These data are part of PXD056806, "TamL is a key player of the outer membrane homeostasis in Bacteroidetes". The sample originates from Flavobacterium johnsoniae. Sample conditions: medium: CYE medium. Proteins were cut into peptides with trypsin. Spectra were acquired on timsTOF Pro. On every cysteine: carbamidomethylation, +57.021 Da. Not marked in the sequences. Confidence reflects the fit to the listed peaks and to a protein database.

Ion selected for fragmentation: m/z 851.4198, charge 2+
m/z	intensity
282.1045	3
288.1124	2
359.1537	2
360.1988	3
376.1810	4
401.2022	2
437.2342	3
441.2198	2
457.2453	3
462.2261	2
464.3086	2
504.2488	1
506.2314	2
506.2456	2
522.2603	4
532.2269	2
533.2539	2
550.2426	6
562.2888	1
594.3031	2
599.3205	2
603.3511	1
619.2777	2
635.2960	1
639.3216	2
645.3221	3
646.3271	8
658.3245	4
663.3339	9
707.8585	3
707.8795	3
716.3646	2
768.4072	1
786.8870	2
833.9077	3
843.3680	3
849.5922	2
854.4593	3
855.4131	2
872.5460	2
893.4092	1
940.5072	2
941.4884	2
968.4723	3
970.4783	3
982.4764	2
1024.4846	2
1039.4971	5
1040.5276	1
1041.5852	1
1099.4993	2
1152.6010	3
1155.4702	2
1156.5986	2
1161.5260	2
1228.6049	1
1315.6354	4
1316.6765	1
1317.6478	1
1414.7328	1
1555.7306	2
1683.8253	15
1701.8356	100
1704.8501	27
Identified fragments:
y3+ +NDK: 376.1810
y5+ +KV: 603.3511
y8+ +DSY: 968.4723
y9+ +A: 1039.4971
y10+ +L: 1152.6010
y11+ +Y: 1315.6354
y11++: 658.3245
y12+ +V: 1414.7328
y12++: 707.8585
y14++ +SA: 786.8870
b5+: 550.2426
b6+ +L: 663.3339
b10+: 1099.4993
b14+: 1555.7306
y3-NH3+: 359.1537
y4-H2O+: 457.2453
b6-H2O+: 645.3221
b7-H2O+: 716.3646
parent+: 1701.8356
Leading candidate: ESAVYLADSYKVNDK, near certain, 99%
Formula: C75H116N18O27; Precursor mass error: -0.4 ppm; Bonds covered: 9 of 14; Protein: TonB-dependent receptor, plug (Fjoh_1438, A5FJZ8); Position in protein: 574-588; Specificity: one end was not made by the enzyme; Residues the ladder does not order: S2-A3, D8-Y10, K11-V12, N13-D14